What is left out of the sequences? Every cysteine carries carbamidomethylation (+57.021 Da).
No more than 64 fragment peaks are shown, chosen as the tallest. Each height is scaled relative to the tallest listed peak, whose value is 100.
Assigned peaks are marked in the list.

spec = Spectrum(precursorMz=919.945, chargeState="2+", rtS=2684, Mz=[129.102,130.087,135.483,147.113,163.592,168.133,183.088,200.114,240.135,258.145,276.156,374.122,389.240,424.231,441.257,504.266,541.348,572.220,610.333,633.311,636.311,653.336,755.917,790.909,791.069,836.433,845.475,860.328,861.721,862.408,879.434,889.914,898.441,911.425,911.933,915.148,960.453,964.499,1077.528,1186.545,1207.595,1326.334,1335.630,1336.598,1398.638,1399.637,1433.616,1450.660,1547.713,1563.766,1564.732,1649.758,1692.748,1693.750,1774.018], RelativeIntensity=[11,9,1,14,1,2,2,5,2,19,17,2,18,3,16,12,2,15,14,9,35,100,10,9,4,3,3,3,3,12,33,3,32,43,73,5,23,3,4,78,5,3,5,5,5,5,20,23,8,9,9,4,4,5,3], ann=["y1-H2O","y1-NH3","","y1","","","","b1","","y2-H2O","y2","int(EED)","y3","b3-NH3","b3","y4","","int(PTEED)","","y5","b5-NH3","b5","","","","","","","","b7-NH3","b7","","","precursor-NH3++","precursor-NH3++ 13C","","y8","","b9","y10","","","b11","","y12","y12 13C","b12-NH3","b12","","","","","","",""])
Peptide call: [+43.0058]-RLQPDPEPTEEDIEK, almost certain, 99%
PTMs: carbamylation on the N-terminus
Elemental formula: C77H123N21O31
Theoretical neutral mass: 1837.8694 Da
Share of listed intensity explained: 79%
Residues whose order the peaks leave open: L2-Q3, P4-D5, P6-E7, P8-T9

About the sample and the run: Biological source: Homo sapiens. Protein cleavage by trypsin. Fragmentation by HCD.